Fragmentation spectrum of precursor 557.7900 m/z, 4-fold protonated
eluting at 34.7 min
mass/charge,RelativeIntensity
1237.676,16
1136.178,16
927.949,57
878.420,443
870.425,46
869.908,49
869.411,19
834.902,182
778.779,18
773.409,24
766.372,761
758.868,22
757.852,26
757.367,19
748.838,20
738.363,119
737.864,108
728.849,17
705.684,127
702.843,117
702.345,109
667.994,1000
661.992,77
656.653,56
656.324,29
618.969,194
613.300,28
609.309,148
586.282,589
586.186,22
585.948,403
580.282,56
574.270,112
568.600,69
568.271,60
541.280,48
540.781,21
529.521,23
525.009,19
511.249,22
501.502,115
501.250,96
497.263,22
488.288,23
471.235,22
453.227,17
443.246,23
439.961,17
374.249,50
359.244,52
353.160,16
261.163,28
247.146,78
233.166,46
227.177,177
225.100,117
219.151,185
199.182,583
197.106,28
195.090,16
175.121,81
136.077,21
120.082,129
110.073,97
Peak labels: 175.121 (y1 +R) | 359.244 (y3 +LA) | 488.288 (y4 +E) | 497.263 (y8++) | 540.781 (y9++ +S) | 609.309 (y10++ +H) | 702.345 (y12++ +GE) | 737.864 (y13++ +A) | 766.372 (y14++ +G) | 511.249 (y14+++) | 834.902 (y15++ +H) | 878.420 (y16++ +S) | 585.948 (y16+++) | 927.949 (y17++ +V) | 618.969 (y17+++) | 667.994 (y18+++ +F) | 501.250 (y18++++) | 705.684 (y19+++ +I) | 529.521 (y19++++) | 227.177 (b2 +LI) | 374.249 (b3 +F) | 728.849 (y13-H2O++) | 757.367 (y14-H2O++) | 757.852 (y14-NH3++) | 869.411 (y16-H2O++) | 869.908 (y16-NH3++) | 199.182 (a2) | 195.090 (int(HG)) | 197.106 (int(SH-CO)) | 219.151 (int(FV-CO)) | 225.100 (int(SH)) | 233.166 (int(IF-CO)) | 247.146 (int(FV)) | 261.163 (int(IF)) | 353.160 (int(SHGA)) | 471.235 (int(FVSH)) | 110.073 (H immonium) | 120.082 (F immonium) | 136.077 (Y immonium) | 501.502 (y18++++ iso1) | 586.282 (y16+++ iso1) | 702.843 (y12++ iso1) | 738.363 (y13++ iso1)
Peptide: LIFVSHGAGEHSGRYEELAR
Certainty: confident, 99%
Other candidates: none found
Modified residues: none | Molecular formula: C98H150N30O30 | Theoretical neutral mass: 2227.1134 Da | Precursor error: +7.8 ppm | Explained intensity: 89% | Taxon: Homo sapiens | Residues whose order the peaks leave open: G9-E10, G13-E16, L18-A19

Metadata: The sample analysed here came from Homo sapiens. The fragmentation method was HCD.